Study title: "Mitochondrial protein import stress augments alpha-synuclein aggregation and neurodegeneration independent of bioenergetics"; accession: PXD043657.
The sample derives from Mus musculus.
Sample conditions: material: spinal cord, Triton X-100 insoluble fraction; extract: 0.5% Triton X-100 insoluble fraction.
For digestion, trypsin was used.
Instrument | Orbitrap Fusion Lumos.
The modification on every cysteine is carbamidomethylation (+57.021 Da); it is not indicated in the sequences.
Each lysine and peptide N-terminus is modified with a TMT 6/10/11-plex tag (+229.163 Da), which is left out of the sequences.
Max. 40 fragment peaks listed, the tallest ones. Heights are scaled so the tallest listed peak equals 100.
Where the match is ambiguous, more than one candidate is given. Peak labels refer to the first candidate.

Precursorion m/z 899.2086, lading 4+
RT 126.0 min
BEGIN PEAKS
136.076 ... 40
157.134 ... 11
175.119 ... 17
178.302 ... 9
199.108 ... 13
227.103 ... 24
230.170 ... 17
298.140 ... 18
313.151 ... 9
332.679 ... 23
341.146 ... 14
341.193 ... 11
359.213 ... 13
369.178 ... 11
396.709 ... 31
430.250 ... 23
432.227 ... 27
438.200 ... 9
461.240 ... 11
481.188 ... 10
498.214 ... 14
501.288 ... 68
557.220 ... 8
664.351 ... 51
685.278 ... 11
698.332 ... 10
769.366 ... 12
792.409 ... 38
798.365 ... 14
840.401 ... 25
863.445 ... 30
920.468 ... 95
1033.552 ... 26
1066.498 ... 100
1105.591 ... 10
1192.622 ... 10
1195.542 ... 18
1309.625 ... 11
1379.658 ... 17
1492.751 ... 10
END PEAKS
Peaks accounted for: 136.076 is imm Y, 175.119 is y1, 199.108 is PE-CO internal, 227.103 is PE internal, 230.170 is whole tag, 298.140 is PEA internal, 341.146 is PEN internal, 359.213 is b1, 369.178 is PEAA internal, 430.250 is b2, 481.188 is y3-NH3, 498.214 is y3, 501.288 is b3, 557.220 is PENSE internal, 664.351 is b4, 685.278 is PENSEQ internal, 698.332 is y5, 769.366 is y6, 792.409 is b5, 840.401 is y7, 863.445 is b6, 920.468 is b7, 1033.552 is b8, 1066.498 is y9, 1195.542 is y10, 1379.658 is y12, 1492.751 is y13
Interpretation: EAAYQAGLASPENSEQLIIALEPEAASIYCR - 0.99
Mods: only the fixed ones | Calculated mass: 3592.7922 Da | Mass error: +3.6 ppm | Explained intensity: 80% | Backbone bonds with an ion: 17 of 30 | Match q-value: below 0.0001 | Source protein: Heat shock 70 kDa protein 12A (Hspa12a, Q8K0U4) | Location: 217-247 | Protein's organism: Mus musculus